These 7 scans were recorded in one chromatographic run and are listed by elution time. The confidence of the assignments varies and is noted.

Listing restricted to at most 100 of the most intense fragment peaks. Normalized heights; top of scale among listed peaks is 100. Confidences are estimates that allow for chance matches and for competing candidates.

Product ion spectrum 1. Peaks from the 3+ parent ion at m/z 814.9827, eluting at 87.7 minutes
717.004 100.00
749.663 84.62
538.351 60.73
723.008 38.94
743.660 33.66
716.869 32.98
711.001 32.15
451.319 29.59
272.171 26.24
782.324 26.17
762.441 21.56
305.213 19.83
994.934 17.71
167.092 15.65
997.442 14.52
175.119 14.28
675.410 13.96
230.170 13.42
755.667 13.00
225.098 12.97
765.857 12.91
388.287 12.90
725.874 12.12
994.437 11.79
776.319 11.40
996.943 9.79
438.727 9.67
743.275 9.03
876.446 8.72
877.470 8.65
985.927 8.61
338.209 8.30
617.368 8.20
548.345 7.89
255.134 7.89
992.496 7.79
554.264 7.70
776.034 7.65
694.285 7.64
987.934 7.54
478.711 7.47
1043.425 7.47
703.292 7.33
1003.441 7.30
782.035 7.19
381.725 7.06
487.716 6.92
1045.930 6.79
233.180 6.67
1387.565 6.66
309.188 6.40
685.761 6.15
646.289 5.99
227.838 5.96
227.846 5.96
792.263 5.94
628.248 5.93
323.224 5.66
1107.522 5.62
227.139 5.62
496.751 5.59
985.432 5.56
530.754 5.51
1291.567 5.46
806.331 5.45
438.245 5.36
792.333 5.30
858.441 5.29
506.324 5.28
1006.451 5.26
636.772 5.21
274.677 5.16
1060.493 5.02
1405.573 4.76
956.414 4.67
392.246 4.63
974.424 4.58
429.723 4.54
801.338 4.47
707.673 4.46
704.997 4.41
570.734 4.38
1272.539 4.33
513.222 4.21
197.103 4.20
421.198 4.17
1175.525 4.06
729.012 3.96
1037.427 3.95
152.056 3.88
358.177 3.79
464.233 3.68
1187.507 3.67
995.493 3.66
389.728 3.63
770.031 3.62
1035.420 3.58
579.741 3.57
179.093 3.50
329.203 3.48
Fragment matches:
| m/z | ion |
|---|---|
| 274.68 | b2++ |
| 305.21 | cleaved tag |
| 309.19 | b3-H3PO4++ |
| 329.20 | y3-H2O++ |
| 338.21 | y3++ |
| 358.18 | b3++ |
| 381.73 | y4++ |
| 392.25 | b1+ |
| 421.20 | b5-H3PO4++ |
| 451.32 | y1+ |
| 478.71 | b6-H3PO4++ |
| 496.75 | y6++ |
| 538.35 | y2+ |
| 548.35 | b2+ |
| 554.26 | y7++ |
| 617.37 | b3-H3PO4+ |
| 646.29 | y9-H3PO4++ |
| 675.41 | y3+ |
| 762.44 | y4+ |
| 782.32 | prec-H3PO4+++ |
| 792.26 | b11-H3PO4++ |
| 877.47 | y5+ |
| 956.41 | b6-H3PO4+ |
| 992.50 | y6+ |
| 1107.52 | y7+ |
| 1291.57 | y9-H3PO4+ |
Match: [+304.2071]-SRS[+79.9663]GS[+79.9663]DS[+79.9663]DDDDSHSK[+304.2071] (0.99)
Mods: a TMTpro tag on the N-terminus, phosphorylation on S3, phosphorylation on S5, phosphorylation on S7 and a TMTpro tag on K15
Mass error: -0.4 ppm
Protein match: Pre-mRNA-processing factor 40 homolog A (PRPF40A, O75400)

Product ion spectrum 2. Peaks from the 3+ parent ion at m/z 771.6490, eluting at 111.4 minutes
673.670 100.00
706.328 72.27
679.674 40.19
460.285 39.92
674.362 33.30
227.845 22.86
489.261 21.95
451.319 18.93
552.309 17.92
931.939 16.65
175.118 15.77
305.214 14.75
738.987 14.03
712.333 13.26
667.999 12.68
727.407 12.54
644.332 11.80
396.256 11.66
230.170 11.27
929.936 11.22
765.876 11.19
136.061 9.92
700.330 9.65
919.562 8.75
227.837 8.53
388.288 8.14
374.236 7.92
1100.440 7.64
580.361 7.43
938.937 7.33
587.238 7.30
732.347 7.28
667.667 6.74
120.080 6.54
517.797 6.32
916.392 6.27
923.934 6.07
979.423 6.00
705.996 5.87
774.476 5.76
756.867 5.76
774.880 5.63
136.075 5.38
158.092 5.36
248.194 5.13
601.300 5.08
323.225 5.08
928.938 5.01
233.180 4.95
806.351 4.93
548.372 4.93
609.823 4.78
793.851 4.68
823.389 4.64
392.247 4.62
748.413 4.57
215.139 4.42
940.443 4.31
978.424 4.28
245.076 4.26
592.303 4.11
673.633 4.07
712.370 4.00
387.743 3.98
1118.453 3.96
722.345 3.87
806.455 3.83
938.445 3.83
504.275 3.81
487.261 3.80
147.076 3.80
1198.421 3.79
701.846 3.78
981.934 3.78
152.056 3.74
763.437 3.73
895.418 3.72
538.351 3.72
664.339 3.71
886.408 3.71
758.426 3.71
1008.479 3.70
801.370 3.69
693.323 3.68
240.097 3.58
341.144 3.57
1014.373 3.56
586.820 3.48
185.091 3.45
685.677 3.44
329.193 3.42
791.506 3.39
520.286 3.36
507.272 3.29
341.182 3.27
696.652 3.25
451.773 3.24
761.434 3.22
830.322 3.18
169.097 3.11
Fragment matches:
| m/z | ion |
|---|---|
| 305.21 | cleaved tag |
| 341.14 | int(DQP) |
| 387.74 | y4-NH3++ |
| 396.26 | y4++ |
| 451.32 | y1+ |
| 451.77 | y5-NH3++ |
| 460.29 | y5++ |
| 489.26 | b2-H3PO4+ |
| 517.80 | y6++ |
| 552.31 | y7-H3PO4++ |
| 587.24 | b2+ |
| 601.30 | y7++ |
| 609.82 | y8-H3PO4++ |
| 693.32 | y9-H3PO4++ |
| 732.35 | b4-H3PO4+ |
| 738.99 | prec-H3PO4+++ |
| 774.48 | y4-NH3+ |
| 791.51 | y4+ |
| 830.32 | b4+ |
| 919.56 | y5+ |
| 1014.37 | b6-H3PO4+ |
Match: [+304.2071]-S[+79.9663]DQDS[+79.9663]DS[+79.9663]DQPSRK[+304.2071] (0.75) or something unlisted (0.25)

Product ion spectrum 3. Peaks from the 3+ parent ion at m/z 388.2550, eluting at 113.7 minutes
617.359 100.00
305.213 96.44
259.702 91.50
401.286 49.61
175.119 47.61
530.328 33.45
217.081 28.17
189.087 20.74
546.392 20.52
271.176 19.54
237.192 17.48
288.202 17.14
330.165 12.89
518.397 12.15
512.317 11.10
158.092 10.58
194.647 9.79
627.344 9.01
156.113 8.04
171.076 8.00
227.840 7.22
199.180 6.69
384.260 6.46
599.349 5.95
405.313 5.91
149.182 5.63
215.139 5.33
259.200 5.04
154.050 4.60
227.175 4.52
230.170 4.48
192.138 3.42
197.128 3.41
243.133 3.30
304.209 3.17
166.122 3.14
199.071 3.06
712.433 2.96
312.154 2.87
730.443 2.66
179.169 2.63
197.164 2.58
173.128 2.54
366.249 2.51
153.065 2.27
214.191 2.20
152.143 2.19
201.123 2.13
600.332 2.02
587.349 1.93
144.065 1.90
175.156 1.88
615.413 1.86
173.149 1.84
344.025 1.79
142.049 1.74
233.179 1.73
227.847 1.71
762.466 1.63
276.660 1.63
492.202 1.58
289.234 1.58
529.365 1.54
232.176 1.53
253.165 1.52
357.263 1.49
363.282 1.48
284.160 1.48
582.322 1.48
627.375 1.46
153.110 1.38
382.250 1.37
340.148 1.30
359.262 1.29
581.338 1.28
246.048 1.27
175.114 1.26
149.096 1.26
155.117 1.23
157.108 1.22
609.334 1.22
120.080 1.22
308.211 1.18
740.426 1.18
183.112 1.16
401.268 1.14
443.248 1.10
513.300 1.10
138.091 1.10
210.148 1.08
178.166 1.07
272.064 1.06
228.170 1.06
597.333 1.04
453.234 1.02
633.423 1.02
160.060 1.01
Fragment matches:
| m/z | ion |
|---|---|
| 157.11 | y1-H2O+ |
| 158.09 | y1-NH3+ |
| 173.13 | int(LS-CO) |
| 175.12 | y1+ |
| 183.11 | int(LS-H2O) |
| 189.09 | int(SE-CO) |
| 199.07 | int(SE-H2O) |
| 199.18 | int(LL-CO) |
| 201.12 | int(LS) |
| 215.14 | int(EL-CO) |
| 217.08 | int(SE) |
| 227.18 | int(LL) |
| 243.13 | int(EL) |
| 271.18 | y2-NH3+ |
| 288.20 | y2+ |
| 305.21 | cleaved tag |
| 308.21 | b3-H2O++ |
| 312.15 | int(LSE-H2O) |
| 330.17 | int(LSE) |
| 382.25 | prec-H2O+++ |
| 384.26 | y3-NH3+ |
| 401.29 | y3+ |
| 405.31 | a1+ |
| 443.25 | int(LSEL) |
| 512.32 | y4-H2O+ |
| 513.30 | y4-NH3+ |
| 518.40 | a2+ |
| 529.37 | b2-NH3+ |
| 530.33 | y4+ |
| 546.39 | b2+ |
| 599.35 | y5-H2O+ |
| 600.33 | y5-NH3+ |
| 615.41 | b3-H2O+ |
| 617.36 | y5+ |
| 633.42 | b3+ |
| 712.43 | y6-H2O+ |
| 730.44 | y6+ |
| 762.47 | b4+ |
Match: K[+304.2071]LSELLR (0.95)
Mods: a TMTpro tag on K1
Mass error: +2.2 ppm
Protein match: Heat shock protein HSP 90-alpha (HSP90AA1, P07900)

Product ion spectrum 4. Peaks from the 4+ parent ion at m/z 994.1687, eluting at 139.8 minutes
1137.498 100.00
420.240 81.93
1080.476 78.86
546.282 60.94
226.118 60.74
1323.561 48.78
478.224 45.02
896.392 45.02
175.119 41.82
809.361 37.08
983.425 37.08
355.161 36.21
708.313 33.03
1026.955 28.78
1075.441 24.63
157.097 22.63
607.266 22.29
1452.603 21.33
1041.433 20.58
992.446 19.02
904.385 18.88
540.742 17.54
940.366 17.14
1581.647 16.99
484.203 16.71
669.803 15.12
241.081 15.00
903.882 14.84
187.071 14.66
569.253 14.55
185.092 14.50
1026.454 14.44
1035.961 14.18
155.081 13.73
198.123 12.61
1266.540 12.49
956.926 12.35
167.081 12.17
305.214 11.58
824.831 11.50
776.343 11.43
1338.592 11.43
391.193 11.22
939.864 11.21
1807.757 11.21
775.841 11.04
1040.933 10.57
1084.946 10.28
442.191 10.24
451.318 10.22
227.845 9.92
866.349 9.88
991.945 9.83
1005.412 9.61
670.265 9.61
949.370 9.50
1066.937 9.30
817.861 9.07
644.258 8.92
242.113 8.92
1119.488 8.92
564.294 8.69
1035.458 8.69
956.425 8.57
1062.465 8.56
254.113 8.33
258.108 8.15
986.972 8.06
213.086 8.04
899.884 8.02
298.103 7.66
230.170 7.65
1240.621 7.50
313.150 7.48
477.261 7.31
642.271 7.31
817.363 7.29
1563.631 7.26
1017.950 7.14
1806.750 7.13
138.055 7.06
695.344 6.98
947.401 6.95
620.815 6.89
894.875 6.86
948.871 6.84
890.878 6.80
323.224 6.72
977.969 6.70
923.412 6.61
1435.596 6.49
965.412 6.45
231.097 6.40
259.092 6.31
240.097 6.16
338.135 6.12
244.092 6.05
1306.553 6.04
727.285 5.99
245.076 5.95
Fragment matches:
| m/z | ion |
|---|---|
| 155.08 | int(GP) |
| 157.10 | int(SP-CO) |
| 167.08 | int(SP-H2O) |
| 175.12 | y1+ |
| 185.09 | int(SP) |
| 187.07 | int(EG) |
| 198.12 | int(PQ-CO) |
| 213.09 | int(PD) |
| 226.12 | int(PQ) |
| 231.10 | int(TE) |
| 240.10 | int(QE-H2O) |
| 241.08 | int(EE-H2O) |
| 242.11 | int(GPS) |
| 244.09 | int(GEG) |
| 258.11 | int(QE) |
| 259.09 | int(EE) |
| 305.21 | cleaved tag |
| 313.15 | int(SPQ) |
| 355.16 | int(PQE) |
| 391.19 | y3+ |
| 420.24 | b1+ |
| 442.19 | int(SPQE) |
| 477.26 | b2+ |
| 478.22 | y4+ |
| 484.20 | int(PQEE) |
| 540.74 | y10++ |
| 546.28 | b3-H3PO4+ |
| 569.25 | y11++ |
| 607.27 | y5+ |
| 644.26 | b3+ |
| 669.80 | b10-H3PO4++ |
| 670.27 | int(PQEEGE) |
| 708.31 | y6+ |
| 775.84 | b12-H3PO4++ |
| 776.34 | b12-H3PO4++ 13C |
| 809.36 | y7+ |
| 824.83 | b12++ |
| 866.35 | b13-H2O++ |
| 894.88 | y17-H2O++ |
| 896.39 | y8+ |
| 899.88 | b14-H3PO4++ |
| 903.88 | y17++ |
| 904.39 | y17++ 13C |
| 923.41 | b6-H3PO4+ |
| 939.86 | b14-H2O++ |
| 940.37 | b14-NH3++ |
| 947.40 | y18++ |
| 948.87 | b14++ |
| 949.37 | b14++ 13C |
| 956.43 | b15-H3PO4++ |
| 956.93 | b15-H3PO4++ 13C |
| 965.41 | y9-H2O+ |
| 983.43 | y9+ |
| 991.95 | b16-H3PO4++ |
| 992.45 | b16-H3PO4++ 13C |
| 1005.41 | b15++ |
| 1035.46 | b17-H3PO4++ |
| 1035.96 | b17-H3PO4++ 13C |
| 1040.93 | b16++ |
| 1041.43 | b16++ 13C |
| 1062.47 | y10-H2O+ |
| 1075.44 | b17-H2O++ |
| 1080.48 | y10+ |
| 1119.49 | y11-H2O+ |
| 1137.50 | y11+ |
| 1266.54 | y12+ |
| 1323.56 | y13+ |
| 1338.59 | b10-H3PO4+ |
| 1452.60 | y14+ |
| 1563.63 | y15-H2O+ |
| 1581.65 | y15+ |
| 1806.75 | y17+ |
| 1807.76 | y17+ 13C |
Match: [+304.2071]-N[+0.9840]GS[+79.9663]PS[+79.9663]LGRDSPDTM[+15.9949]LASPQEEGEGPSSTTESSER (0.90)
Mods: a TMTpro tag on the N-terminus, deamidation on N1, phosphorylation on S3, phosphorylation on S5 and oxidation on M14
Mass error: +1.0 ppm
Protein match: Pleckstrin homology domain-containing family M member 2 (PLEKHM2, Q8IWE5)

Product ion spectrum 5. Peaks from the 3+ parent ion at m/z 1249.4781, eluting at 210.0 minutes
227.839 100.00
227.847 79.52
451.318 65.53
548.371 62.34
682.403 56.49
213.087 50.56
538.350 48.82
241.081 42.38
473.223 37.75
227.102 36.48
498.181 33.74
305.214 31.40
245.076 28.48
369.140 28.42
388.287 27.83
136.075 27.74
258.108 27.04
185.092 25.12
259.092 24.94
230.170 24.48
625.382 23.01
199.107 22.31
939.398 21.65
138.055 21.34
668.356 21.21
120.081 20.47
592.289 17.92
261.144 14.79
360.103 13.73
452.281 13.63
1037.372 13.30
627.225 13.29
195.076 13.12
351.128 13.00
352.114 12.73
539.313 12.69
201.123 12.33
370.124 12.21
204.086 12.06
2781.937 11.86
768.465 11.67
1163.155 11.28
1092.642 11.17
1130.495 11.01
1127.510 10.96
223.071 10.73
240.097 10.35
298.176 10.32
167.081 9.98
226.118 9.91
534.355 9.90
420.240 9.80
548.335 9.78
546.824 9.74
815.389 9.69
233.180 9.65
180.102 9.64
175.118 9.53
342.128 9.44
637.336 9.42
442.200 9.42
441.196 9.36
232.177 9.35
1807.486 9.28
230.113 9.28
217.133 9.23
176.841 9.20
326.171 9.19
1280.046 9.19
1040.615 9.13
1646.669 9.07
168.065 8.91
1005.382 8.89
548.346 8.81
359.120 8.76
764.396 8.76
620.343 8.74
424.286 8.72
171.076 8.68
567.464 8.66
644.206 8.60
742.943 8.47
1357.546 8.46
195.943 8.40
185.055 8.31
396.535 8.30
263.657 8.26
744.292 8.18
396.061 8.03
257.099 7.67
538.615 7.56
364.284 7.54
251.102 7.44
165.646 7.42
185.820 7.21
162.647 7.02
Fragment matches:
| m/z | ion |
|---|---|
| 120.08 | immonium F |
| 136.08 | immonium Y |
| 305.21 | cleaved tag |
| 420.24 | b1+ |
| 451.32 | y1+ |
| 546.82 | y7-H3PO4++ |
| 548.37 | y2+ |
| 592.29 | b3+ |
| 620.34 | y8-H3PO4++ |
| 768.47 | y4-H3PO4+ |
| 939.40 | b6-H3PO4+ |
| 1037.37 | b6+ |
| 1092.64 | y7-H3PO4+ |
Match: [+304.2071]-DGDS[+79.9663]YDPYDFS[+79.9663]DT[+79.9663]EEEM[+15.9949]PQVHT[+79.9663]PK[+304.2071] (0.35) or [+304.2071]-DGDS[+79.9663]YDPY[+79.9663]DFS[+79.9663]DTEEEM[+15.9949]PQVHT[+79.9663]PK[+304.2071] (0.30) or [+304.2071]-DGDS[+79.9663]YDPY[+79.9663]DFSDT[+79.9663]EEEM[+15.9949]PQVHT[+79.9663]PK[+304.2071] (0.20) or something unlisted (0.15)
These differ only in where the modification sits.
Protein match: DNA replication licensing factor MCM3 (MCM3, P25205)

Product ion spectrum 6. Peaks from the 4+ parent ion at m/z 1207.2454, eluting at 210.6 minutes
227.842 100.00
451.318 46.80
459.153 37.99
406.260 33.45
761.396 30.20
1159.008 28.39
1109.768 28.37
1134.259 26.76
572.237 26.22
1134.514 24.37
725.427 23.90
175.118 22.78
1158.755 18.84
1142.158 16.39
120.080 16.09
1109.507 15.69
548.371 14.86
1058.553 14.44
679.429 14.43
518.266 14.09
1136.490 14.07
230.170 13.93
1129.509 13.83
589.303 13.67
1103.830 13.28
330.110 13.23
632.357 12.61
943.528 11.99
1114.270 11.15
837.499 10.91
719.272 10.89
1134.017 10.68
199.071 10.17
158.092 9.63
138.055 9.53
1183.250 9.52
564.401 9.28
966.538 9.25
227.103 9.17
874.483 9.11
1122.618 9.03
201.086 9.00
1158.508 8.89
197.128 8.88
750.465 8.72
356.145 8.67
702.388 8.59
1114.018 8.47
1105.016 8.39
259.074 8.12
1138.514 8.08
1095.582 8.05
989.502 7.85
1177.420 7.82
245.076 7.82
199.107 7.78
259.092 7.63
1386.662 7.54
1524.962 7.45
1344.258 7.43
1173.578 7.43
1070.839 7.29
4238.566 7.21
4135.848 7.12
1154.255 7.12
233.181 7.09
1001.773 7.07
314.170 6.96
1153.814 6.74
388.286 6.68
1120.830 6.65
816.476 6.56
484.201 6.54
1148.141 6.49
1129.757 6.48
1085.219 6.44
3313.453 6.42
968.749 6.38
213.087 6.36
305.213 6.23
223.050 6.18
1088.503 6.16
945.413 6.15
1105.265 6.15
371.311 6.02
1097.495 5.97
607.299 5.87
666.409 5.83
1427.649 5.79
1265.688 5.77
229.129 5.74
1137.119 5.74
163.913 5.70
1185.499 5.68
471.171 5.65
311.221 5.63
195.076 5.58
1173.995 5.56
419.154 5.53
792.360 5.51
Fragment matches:
| m/z | ion |
|---|---|
| 120.08 | immonium F |
| 158.09 | y1-NH3+ |
| 175.12 | y1+ |
| 229.13 | y2-NH3+ |
| 305.21 | cleaved tag |
| 406.26 | b1+ |
| 518.27 | y5+ |
| 589.30 | y6+ |
| 632.36 | b3+ |
| 702.39 | y7+ |
| 761.40 | b4+ |
| 874.48 | b5+ |
| 943.53 | y9+ |
| 989.50 | b6+ |
| 1058.55 | y10+ |
| 1173.58 | y11+ |
Match: [+304.2071]-TPEELDDS[+79.9663]DFETEDFDVRS[+79.9663]RT[+79.9663]S[+79.9663]VQTEDDQLIAGQSAR (0.15) or [+304.2071]-TPEELDDS[+79.9663]DFET[+79.9663]EDFDVRS[+79.9663]RTS[+79.9663]VQTEDDQLIAGQSAR (0.15) or [+304.2071]-TPEELDDS[+79.9663]DFETEDFDVRS[+79.9663]RTS[+79.9663]VQT[+79.9663]EDDQLIAGQSAR (0.10) or [+304.2071]-TPEELDDS[+79.9663]DFET[+79.9663]EDFDVRSRT[+79.9663]S[+79.9663]VQTEDDQLIAGQSAR (0.10) or something unlisted (0.50)
These differ only in where the modification sits.

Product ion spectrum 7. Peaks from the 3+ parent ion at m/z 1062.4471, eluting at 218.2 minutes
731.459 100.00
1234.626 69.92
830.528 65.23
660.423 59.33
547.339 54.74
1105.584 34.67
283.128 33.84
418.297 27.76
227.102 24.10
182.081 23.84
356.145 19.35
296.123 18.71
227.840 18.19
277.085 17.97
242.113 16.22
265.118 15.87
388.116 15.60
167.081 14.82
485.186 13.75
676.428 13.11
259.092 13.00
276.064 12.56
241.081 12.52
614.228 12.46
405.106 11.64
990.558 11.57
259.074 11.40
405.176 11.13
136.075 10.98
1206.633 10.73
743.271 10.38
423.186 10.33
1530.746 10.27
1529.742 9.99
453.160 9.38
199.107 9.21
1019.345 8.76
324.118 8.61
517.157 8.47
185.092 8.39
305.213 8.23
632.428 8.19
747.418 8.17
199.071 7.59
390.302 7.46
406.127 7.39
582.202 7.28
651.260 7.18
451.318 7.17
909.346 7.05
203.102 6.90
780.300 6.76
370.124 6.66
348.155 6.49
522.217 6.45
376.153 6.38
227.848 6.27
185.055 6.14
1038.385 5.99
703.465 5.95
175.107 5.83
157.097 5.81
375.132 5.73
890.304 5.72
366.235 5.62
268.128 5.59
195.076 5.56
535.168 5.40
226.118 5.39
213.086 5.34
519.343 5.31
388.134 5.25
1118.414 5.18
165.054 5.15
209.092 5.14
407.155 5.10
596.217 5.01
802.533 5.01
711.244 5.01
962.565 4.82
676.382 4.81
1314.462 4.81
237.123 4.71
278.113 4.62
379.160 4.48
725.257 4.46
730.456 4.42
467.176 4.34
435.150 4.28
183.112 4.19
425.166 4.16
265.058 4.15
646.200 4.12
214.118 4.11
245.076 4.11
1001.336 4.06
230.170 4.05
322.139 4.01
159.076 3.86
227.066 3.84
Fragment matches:
| m/z | ion |
|---|---|
| 136.08 | immonium Y |
| 157.10 | int(VG) |
| 159.08 | int(GT) |
| 175.11 | int(TT-CO) |
| 182.08 | y1+ |
| 185.09 | int(TT-H2O) |
| 199.11 | int(EP-CO) |
| 203.10 | int(TT) |
| 209.09 | int(EP-H2O) |
| 227.07 | int(DE-H2O) |
| 227.10 | int(EP) |
| 241.08 | int(EE-H2O) |
| 245.08 | int(DE) |
| 259.07 | int(EM[+15.9949]-H2O) |
| 259.09 | int(EE) |
| 265.06 | int(PS[+79.9663]) |
| 265.12 | y2-H2O+ |
| 276.06 | int(C[+57.0215]D) |
| 277.09 | int(EM[+15.9949]) |
| 283.13 | y2+ |
| 305.21 | cleaved tag |
| 356.15 | int(EPE) |
| 370.12 | int(EEE-H2O) |
| 375.13 | int(VC[+57.0215]D) |
| 376.15 | int(M[+15.9949]EV) |
| 388.12 | int(EEM[+15.9949]-H2O) |
| 388.13 | int(EEE) |
| 390.30 | a1+ |
| 405.11 | int(C[+57.0215]DE) |
| 406.13 | int(EEM[+15.9949]) |
| 418.30 | b1+ |
| 423.19 | y4-H2O+ |
| 485.19 | int(EPEE) |
| 519.34 | a2+ |
| 535.17 | int(EEEM[+15.9949]) |
| 547.34 | b2+ |
| 614.23 | int(PEEEE) |
| 632.43 | a3+ |
| 660.42 | b3+ |
| 703.47 | a4+ |
| 731.46 | b4+ |
| 743.27 | int(PEEEEE) |
| 802.53 | a5+ |
| 830.53 | b5+ |
| 962.57 | a6+ |
| 990.56 | b6+ |
| 1105.58 | b7+ |
| 1206.63 | a8+ |
| 1234.63 | b8+ |
| 1529.74 | b11-H3PO4+ |
| 1530.75 | b11-H3PO4+ 13C |
Match: [+304.2071]-LELAVC[+57.0215]DEPS[+79.9663]EPEEEEEM[+15.9949]EVGTTY (0.65) or [+304.2071]-LELAVC[+57.0215]DEPSEPEEEEEM[+15.9949]EVGT[+79.9663]TY (0.20) or something unlisted (0.15)
These differ only in where the modification sits.
Protein match: DNA mismatch repair protein Msh6 (MSH6, P52701)

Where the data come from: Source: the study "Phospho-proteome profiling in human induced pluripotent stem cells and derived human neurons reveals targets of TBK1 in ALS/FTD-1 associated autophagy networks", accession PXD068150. Species: Homo sapiens. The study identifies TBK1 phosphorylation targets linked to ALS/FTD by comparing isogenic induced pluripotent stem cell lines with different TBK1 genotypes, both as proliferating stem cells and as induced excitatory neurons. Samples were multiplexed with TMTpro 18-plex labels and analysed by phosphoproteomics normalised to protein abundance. Experimental condition: method: TMTpro 18-plex, Orbitrap HCD MS2. The enzyme used for digestion was trypsin. The method of fragmentation was HCD.